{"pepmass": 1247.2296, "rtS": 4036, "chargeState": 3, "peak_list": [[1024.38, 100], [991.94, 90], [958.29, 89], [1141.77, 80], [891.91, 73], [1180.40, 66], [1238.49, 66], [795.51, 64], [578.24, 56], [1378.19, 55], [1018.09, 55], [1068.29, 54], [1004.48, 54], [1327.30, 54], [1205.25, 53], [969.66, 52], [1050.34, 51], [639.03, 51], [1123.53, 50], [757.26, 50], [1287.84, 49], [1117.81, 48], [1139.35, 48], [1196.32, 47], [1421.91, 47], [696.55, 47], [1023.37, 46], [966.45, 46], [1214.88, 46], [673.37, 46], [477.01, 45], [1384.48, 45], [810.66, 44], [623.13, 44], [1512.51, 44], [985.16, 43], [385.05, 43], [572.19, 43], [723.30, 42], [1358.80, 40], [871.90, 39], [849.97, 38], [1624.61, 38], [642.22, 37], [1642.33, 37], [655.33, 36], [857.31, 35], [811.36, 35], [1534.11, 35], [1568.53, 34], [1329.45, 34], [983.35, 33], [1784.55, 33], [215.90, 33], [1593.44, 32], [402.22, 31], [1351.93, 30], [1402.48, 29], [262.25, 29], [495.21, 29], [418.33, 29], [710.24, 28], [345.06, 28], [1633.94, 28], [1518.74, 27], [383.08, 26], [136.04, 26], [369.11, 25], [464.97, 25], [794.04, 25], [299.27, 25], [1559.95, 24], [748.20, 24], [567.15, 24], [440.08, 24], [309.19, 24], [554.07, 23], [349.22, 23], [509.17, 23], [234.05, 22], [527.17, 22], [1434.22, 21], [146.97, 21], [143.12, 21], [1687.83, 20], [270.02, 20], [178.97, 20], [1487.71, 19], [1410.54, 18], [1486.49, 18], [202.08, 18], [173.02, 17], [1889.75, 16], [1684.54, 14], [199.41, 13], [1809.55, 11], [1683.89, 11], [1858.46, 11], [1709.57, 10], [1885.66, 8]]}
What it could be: {"ETNLNTPESRTDPDLTQSVEQETMGTAESSAASDK": 0.90}
Mods: none | Molecular formula: C149H243N43O67S | Precursor error: +0.5 ppm | Matched intensity: 17% | Backbone bonds with an ion: 13 of 34 | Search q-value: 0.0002 | Organism: Xenopus laevis | Measured neutral mass: 3738.667 Da | Residues whose order the peaks leave open: E1-N3, L4-N5, P7-L15, T16-V19, E22-M24, T26-S29, S30-A32
Assignments: 146.97 = y1, 262.25 = y2, 349.22 = y3, 578.24 = y6, 966.45 = y10, 1023.37 = y11, 1384.48 = y14, 1512.51 = y15, 1534.11 = y29²⁺, 345.06 = b3, 173.02 = b3²⁺, 572.19 = b5, 673.37 = b6, 1683.89 = b15, 1050.34 = b19²⁺, 440.08 = b4-H2O, 655.33 = b6-H2O, 1358.80 = b12 or b24²⁺

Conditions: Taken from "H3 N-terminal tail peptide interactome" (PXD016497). Biological source: Xenopus laevis. Recorded for this sample: material: egg extract; extract: biotinylated H3.3 N-terminal tail peptide pull-down, streptavidin beads. Digested with trypsin. Instrument: Orbitrap Fusion (fragmentation by HCD). Fragment tolerance: 0.5 m/z.